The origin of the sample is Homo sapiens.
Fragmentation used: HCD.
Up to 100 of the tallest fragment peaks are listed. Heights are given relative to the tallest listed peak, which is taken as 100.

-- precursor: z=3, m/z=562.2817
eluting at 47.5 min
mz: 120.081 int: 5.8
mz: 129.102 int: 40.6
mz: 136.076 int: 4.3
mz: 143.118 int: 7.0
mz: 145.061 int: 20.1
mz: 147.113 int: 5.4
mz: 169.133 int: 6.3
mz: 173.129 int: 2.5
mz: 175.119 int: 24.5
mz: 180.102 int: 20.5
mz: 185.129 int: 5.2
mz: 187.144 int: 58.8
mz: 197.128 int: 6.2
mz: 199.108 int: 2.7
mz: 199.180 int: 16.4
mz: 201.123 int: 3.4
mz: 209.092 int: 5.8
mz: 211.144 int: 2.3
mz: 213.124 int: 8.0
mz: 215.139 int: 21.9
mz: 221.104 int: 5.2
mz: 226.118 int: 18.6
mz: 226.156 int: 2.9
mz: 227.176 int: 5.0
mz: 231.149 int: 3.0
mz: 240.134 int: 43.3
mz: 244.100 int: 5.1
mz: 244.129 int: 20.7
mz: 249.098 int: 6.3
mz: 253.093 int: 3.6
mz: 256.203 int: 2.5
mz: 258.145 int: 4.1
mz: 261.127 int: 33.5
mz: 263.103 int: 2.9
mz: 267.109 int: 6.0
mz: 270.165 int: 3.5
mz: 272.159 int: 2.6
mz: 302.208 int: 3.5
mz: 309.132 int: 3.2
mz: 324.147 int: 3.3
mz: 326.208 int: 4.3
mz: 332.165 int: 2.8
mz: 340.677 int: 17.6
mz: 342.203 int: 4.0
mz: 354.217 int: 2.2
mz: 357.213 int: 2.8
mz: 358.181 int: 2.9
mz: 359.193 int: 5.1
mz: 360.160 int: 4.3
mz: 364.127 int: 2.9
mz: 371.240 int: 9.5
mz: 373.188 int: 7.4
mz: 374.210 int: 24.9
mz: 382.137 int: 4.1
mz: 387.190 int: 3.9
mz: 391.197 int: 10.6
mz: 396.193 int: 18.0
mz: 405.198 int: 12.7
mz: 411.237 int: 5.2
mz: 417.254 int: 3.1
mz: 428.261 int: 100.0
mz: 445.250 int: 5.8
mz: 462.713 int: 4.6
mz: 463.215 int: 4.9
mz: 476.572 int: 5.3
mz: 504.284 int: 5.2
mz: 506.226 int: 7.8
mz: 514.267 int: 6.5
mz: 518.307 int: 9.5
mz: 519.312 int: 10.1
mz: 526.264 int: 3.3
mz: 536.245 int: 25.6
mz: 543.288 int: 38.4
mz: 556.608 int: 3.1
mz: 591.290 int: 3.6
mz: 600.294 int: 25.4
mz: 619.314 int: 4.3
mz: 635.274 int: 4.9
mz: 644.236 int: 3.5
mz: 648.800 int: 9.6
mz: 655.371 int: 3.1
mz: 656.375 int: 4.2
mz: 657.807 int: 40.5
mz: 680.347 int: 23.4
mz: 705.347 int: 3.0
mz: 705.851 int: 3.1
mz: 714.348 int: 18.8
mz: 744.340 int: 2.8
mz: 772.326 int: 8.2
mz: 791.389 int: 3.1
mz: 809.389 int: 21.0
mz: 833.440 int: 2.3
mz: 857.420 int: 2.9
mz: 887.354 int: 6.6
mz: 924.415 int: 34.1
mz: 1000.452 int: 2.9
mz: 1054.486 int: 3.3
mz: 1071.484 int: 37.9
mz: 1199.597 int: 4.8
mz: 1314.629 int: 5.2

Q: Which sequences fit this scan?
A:
#1 [+43.0058]-TLIDKFDEHDGPVR: 99%

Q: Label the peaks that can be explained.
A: 120.081 -> F immonium, 145.061 -> b1, 169.133 -> internal-PV-CO, 175.119 -> y1, 197.128 -> internal-PV, 199.180 -> internal-LI-CO, 227.176 -> internal-LI, 240.134 -> b2-H2O, 244.129 -> internal-DK, 249.098 -> internal-EH-H2O, 253.093 -> internal-HD, 258.145 -> b2, 263.103 -> internal-FD, 267.109 -> internal-EH, 332.165 -> y6-NH3++, 340.677 -> y6++, 342.203 -> internal-LID, 354.217 -> y3-NH3, 357.213 -> internal-IDK, 364.127 -> internal-DEH-H2O, 371.240 -> y3, 382.137 -> internal-DEH, 391.197 -> internal-DKF, 396.193 -> y7-H2O++, 405.198 -> y7++, 411.237 -> y4-NH3, 428.261 -> y4, 462.713 -> y8++, 463.215 -> y8++ M+1, 476.572 -> y12+++, 504.284 -> internal-IDKF, 506.226 -> internal-DKFD, 514.267 -> y13+++, 526.264 -> y5-NH3, 536.245 -> y9++, 543.288 -> y5, 556.608 -> parent-NH3+++, 591.290 -> y10-H2O++, 600.294 -> y10++, 648.800 -> b11-H2O++, 657.807 -> b11++, 680.347 -> y6, 705.347 -> y12-H2O++, 705.851 -> y12-H2O++ M+1, 714.348 -> y12++, 809.389 -> y7, 924.415 -> y8, 1071.484 -> y9